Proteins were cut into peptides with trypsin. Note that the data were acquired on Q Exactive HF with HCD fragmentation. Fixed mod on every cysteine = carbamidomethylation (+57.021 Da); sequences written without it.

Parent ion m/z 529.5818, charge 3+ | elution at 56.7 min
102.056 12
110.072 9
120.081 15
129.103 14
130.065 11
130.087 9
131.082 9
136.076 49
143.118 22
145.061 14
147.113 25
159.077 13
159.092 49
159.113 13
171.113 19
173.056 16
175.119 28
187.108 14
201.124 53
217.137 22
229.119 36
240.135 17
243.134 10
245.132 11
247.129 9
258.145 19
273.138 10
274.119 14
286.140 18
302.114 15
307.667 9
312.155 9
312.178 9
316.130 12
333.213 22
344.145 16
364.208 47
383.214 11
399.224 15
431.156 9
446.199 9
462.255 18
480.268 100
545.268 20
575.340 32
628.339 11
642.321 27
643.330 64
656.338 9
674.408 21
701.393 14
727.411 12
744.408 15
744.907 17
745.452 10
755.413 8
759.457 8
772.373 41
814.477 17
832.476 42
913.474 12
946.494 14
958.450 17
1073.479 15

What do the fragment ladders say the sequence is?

The precursor at m/z 529.5818, charge 3+, has a neutral mass of 1585.724 Da.

From a start of water plus a proton (19.018), the y ions read from the C-terminal end:
y1 175.119: +156.101 = R
y2 312.178: +137.059 = H
y3 383.214: +71.036 = A
y4 480.268: +97.054 = P
y5 643.330: +163.062 = Y
y6 772.373: +129.043 = E
y7 958.450: +186.077 = W
y8 1073.479: +115.029 = D
Mass difference, last y ion to MH+: 513.25 = a gap (residues unknown)

The b series is read from the N-terminus and starts from a proton (1.007):
b2 173.056: +172.049 = a gap that may be D + G (this step gives no order)
b3 286.140: +113.084 = L/I

From b 286.140, y 1073.479 and the neutral mass: 228.12 = a gap that may be D + L/I, or E + V (this step gives no order)

What the steps support is {172.049}L{228.12}DWEYPAHR; they leave the rest open. I and L are not distinguished.

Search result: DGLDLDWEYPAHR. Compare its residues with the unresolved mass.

172.049 = DG (calculated 172.048)
228.12 = DL (calculated 228.111)
Peptide mass: 1585.716 Da (calculated).

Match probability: 99%
Fragment ions:
* 102.056 = immonium E
* 110.072 = immonium H
* 136.076 = immonium Y
* 145.061 = a2
* 159.092 = immonium W
* 173.056 = b2
* 175.119 = y1
* 258.145 = a3
* 286.140 = b3
* 312.178 = y2
* 344.145 = internal DLD
* 383.214 = y3
* 399.224 = internal GLDL
* 431.156 = internal DWE
* 462.255 = y4-H2O
* 480.268 = y4
* 643.330 = y5
* 772.373 = y6
* 958.450 = y7
* 1073.479 = y8